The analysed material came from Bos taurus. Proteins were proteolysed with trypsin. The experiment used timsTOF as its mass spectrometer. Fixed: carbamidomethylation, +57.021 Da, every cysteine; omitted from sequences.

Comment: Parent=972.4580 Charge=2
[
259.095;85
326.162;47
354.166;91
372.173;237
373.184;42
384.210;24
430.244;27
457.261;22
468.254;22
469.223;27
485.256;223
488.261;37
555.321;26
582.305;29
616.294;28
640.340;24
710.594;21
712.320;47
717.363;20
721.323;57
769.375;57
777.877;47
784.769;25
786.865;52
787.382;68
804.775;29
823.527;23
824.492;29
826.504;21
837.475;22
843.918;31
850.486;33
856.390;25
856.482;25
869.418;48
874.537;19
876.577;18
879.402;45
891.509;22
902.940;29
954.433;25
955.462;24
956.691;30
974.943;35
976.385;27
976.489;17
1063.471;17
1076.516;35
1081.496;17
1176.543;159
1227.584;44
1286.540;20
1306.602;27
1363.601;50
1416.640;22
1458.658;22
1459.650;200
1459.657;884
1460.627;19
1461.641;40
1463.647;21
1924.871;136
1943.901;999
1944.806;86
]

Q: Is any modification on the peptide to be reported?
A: No.

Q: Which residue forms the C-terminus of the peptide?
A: It is arginine (R).

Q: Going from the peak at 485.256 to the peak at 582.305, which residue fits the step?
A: Observed 97.049, residue mass 97.053, matched to proline (P).

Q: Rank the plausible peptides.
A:
- EEILPGETTEQTEGPGTR	confident, 99%

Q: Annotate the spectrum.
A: b(2)+ 259.095; b(3)-H2O+ 354.166; b(3)+ 372.173; y(4)+ 430.244; a(4)+ 457.261; b(4)+ 485.256; b(5)+ 582.305; y(6)+ 616.294; y(7)+ 717.363; y(14)-H2O++ 721.323; y(15)-H2O++ 777.877; y(15)++ 786.865; b(8)+ 869.418; b(10)-H2O+ 1081.496; y(11)+ 1176.543; b(11)+ 1227.584; y(14)+ 1459.657; precursor+ 1943.901

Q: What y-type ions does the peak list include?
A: y4, y6, y7, y11, y14 and y15.

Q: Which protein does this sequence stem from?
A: Next to BRCA1 gene 1 protein (NBR1, A6QQS9), residues 515 to 532.

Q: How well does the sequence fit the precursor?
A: Referenced to the computed m/z of 972.4633, the error is -5.4 ppm.

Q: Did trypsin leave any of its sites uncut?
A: None were missed.